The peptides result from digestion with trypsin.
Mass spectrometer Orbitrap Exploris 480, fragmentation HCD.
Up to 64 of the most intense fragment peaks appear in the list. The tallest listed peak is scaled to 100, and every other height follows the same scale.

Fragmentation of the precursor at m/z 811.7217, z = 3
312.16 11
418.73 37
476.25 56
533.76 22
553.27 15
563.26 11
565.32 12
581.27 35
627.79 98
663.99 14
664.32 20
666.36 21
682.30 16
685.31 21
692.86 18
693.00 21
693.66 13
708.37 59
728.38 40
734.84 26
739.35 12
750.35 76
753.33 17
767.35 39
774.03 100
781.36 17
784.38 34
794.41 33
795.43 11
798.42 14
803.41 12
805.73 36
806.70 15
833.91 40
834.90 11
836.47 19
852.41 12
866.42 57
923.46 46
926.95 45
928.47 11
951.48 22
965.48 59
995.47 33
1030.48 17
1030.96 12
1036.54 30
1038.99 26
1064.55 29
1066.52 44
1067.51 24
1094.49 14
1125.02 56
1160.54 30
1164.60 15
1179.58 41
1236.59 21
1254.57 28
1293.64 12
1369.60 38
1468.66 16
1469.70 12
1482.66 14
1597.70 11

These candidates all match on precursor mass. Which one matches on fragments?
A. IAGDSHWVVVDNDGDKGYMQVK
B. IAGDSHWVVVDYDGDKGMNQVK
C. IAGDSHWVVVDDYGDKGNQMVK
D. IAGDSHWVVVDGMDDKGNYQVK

D
The b and y ions that match come to 22 for A, 21 for B, 20 for C and 31 for D.

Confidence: confident
Ion assignments: 418.73 (y7^2) | 476.25 (y8^2) | 533.76 (y9^2) | 553.27 (a6) | 563.26 (b6-H2O) | 581.27 (b6) | 627.79 (y11^2) | 685.31 (y12^2) | 708.37 (y6) | 734.84 (y13^2) | 739.35 (a7) | 750.35 (y20^3) | 767.35 (b7) | 774.03 (y21^3) | 784.38 (y14^2) | 805.73 (precursor-H2O^3) | 833.91 (y15^2) | 836.47 (y7) | 866.42 (b8) | 926.95 (y16^2) | 951.48 (y8) | 965.48 (b9) | 995.47 (y17^2) | 1030.48 (b19^2) | 1038.99 (y18^2) | 1064.55 (b10) | 1066.52 (y9) | 1094.49 (b20^2) | 1125.02 (y20^2) | 1160.54 (y21^2) | 1179.58 (b11) | 1236.59 (b12) | 1254.57 (y11) | 1369.60 (y12) | 1468.66 (y13) | 1482.66 (b14) | 1597.70 (b15)